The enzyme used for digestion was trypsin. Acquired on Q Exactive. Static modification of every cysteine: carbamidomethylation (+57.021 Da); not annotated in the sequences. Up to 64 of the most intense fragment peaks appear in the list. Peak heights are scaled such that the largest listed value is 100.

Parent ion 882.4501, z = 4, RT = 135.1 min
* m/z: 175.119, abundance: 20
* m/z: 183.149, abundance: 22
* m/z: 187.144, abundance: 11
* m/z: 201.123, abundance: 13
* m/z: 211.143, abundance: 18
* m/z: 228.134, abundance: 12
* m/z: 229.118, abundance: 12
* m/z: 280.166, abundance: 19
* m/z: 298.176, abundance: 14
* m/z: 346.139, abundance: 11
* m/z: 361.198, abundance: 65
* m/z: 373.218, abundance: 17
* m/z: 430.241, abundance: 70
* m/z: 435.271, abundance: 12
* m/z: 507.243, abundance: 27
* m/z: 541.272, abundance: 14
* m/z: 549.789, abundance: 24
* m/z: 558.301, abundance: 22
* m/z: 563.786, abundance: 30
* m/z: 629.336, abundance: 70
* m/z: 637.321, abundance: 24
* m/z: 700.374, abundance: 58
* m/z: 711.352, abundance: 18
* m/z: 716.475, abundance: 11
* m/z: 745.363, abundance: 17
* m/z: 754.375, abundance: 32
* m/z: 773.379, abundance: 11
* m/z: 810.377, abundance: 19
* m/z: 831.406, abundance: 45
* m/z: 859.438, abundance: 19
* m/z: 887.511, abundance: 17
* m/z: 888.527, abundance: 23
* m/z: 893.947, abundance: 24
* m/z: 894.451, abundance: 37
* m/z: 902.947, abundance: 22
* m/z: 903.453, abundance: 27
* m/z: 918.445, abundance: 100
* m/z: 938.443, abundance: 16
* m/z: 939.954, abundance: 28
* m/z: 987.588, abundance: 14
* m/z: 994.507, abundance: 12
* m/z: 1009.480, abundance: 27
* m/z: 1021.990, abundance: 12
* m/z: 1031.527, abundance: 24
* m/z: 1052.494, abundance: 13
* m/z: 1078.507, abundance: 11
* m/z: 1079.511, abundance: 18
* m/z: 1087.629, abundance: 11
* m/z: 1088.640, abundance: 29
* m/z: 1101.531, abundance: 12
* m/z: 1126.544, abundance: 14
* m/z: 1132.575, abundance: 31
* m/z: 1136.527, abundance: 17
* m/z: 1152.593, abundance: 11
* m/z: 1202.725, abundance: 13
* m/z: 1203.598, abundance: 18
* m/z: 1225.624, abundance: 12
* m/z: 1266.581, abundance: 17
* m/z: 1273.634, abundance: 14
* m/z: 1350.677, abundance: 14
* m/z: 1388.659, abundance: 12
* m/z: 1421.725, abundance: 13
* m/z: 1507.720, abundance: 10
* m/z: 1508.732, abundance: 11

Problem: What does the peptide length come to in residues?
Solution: The peptide is 33 residues long.

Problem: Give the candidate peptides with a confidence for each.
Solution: {"KIAGYHDNNIFFSPLSISTAFATLSMAAQGPTR": "99%"}

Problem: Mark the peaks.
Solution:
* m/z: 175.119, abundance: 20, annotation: y1
* m/z: 183.149, abundance: 22, annotation: internal-PL-CO
* m/z: 187.144, abundance: 11, annotation: ?
* m/z: 201.123, abundance: 13, annotation: internal-LS
* m/z: 211.143, abundance: 18, annotation: internal-PL
* m/z: 228.134, abundance: 12, annotation: internal-NI
* m/z: 229.118, abundance: 12, annotation: ?
* m/z: 280.166, abundance: 19, annotation: internal-SPL-H2O
* m/z: 298.176, abundance: 14, annotation: internal-SPL
* m/z: 346.139, abundance: 11, annotation: ?
* m/z: 361.198, abundance: 65, annotation: ?
* m/z: 373.218, abundance: 17, annotation: y3
* m/z: 430.241, abundance: 70, annotation: y4
* m/z: 435.271, abundance: 12, annotation: ?
* m/z: 507.243, abundance: 27, annotation: b9 2+
* m/z: 541.272, abundance: 14, annotation: y5-NH3
* m/z: 549.789, abundance: 24, annotation: ?
* m/z: 558.301, abundance: 22, annotation: y5
* m/z: 563.786, abundance: 30, annotation: b10 2+
* m/z: 629.336, abundance: 70, annotation: y6
* m/z: 637.321, abundance: 24, annotation: b11 2+
* m/z: 700.374, abundance: 58, annotation: y7
* m/z: 711.352, abundance: 18, annotation: y14 2+
* m/z: 716.475, abundance: 11, annotation: ?
* m/z: 745.363, abundance: 17, annotation: b13-H2O 2+
* m/z: 754.375, abundance: 32, annotation: b13 2+
* m/z: 773.379, abundance: 11, annotation: ?
* m/z: 810.377, abundance: 19, annotation: ?
* m/z: 831.406, abundance: 45, annotation: y8
* m/z: 859.438, abundance: 19, annotation: b15 2+
* m/z: 887.511, abundance: 17, annotation: ?
* m/z: 888.527, abundance: 23, annotation: ?
* m/z: 893.947, abundance: 24, annotation: b16-H2O 2+
* m/z: 894.451, abundance: 37, annotation: b16-NH3 2+
* m/z: 902.947, abundance: 22, annotation: b16 2+
* m/z: 903.453, abundance: 27, annotation: b16 2+ isotope
* m/z: 918.445, abundance: 100, annotation: y9
* m/z: 938.443, abundance: 16, annotation: ?
* m/z: 939.954, abundance: 28, annotation: ?
* m/z: 987.588, abundance: 14, annotation: ?
* m/z: 994.507, abundance: 12, annotation: b18-NH3 2+
* m/z: 1009.480, abundance: 27, annotation: ?
* m/z: 1021.990, abundance: 12, annotation: ?
* m/z: 1031.527, abundance: 24, annotation: y10
* m/z: 1052.494, abundance: 13, annotation: ?
* m/z: 1078.507, abundance: 11, annotation: ?
* m/z: 1079.511, abundance: 18, annotation: ?
* m/z: 1087.629, abundance: 11, annotation: ?
* m/z: 1088.640, abundance: 29, annotation: ?
* m/z: 1101.531, abundance: 12, annotation: ?
* m/z: 1126.544, abundance: 14, annotation: b10
* m/z: 1132.575, abundance: 31, annotation: y11
* m/z: 1136.527, abundance: 17, annotation: ?
* m/z: 1152.593, abundance: 11, annotation: ?
* m/z: 1202.725, abundance: 13, annotation: ?
* m/z: 1203.598, abundance: 18, annotation: y12
* m/z: 1225.624, abundance: 12, annotation: ?
* m/z: 1266.581, abundance: 17, annotation: ?
* m/z: 1273.634, abundance: 14, annotation: b11
* m/z: 1350.677, abundance: 14, annotation: y13
* m/z: 1388.659, abundance: 12, annotation: ?
* m/z: 1421.725, abundance: 13, annotation: y14
* m/z: 1507.720, abundance: 10, annotation: b13
* m/z: 1508.732, abundance: 11, annotation: b13 isotope

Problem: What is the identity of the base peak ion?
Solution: That's y9 at m/z 918.445, in other words the last 9 residues (SMAAQGPTR), charge 1+.

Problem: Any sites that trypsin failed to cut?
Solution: After K1; 1 in total.

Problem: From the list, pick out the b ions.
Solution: b9, b10, b11, b13, b15 and b16.

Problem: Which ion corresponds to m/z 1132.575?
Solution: Ion: y11. m/z: 1132.575. Corresponds to the last 11 residues (TLSMAAQGPTR), charge 1+.